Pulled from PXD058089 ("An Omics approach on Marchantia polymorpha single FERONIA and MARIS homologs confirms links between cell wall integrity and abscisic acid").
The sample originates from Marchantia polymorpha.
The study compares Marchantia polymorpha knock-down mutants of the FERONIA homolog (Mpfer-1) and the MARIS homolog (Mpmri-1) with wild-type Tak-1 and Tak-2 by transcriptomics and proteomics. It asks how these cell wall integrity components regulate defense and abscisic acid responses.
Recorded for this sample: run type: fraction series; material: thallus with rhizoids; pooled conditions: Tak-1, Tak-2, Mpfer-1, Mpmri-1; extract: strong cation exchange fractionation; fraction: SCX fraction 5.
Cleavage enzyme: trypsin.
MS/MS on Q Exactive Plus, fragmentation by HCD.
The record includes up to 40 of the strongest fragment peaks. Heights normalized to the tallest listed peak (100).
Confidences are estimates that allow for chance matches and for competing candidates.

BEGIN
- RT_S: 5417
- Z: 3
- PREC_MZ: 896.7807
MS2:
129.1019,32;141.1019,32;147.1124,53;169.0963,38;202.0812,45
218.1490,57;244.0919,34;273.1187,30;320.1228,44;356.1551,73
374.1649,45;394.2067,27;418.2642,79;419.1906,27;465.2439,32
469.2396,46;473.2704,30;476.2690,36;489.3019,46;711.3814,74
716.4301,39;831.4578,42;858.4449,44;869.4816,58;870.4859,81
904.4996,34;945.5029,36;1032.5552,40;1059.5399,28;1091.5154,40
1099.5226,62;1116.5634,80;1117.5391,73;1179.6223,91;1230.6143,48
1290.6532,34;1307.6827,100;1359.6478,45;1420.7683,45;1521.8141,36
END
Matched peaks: y1 +K (147.1124); y2 +A (218.1490); y4 +SL (418.2642); y5 +A (489.3019); y7 +NL (716.4301); y8 +N(deam) (831.4578); y9 +N (945.5029); y10 +N (1059.5399); y11 +G (1116.5634); y13 +DQ (1359.6478); b2 +AP (169.0963); b5 +PAQ (465.2439); b7 +FV (711.3814); b8 +F (858.4449); b11 +GDS (1117.5391); b12 +L (1230.6143); y1-H2O (129.1019); b11-H2O (1099.5226); a2 (141.1019); int DQ (244.0919); int FGD (320.1228); int PPAQ (394.2067); int VFGD (419.1906)
Match: APPAQFVFGDSLVDQGNNN(deam)NLASLAK (0.90)
Mods: deamidation on N19
Precursor error: +0.4 ppm
Share of listed intensity explained: 55%
Bond coverage: 16 of 25
Protein's organism: Marchantia polymorpha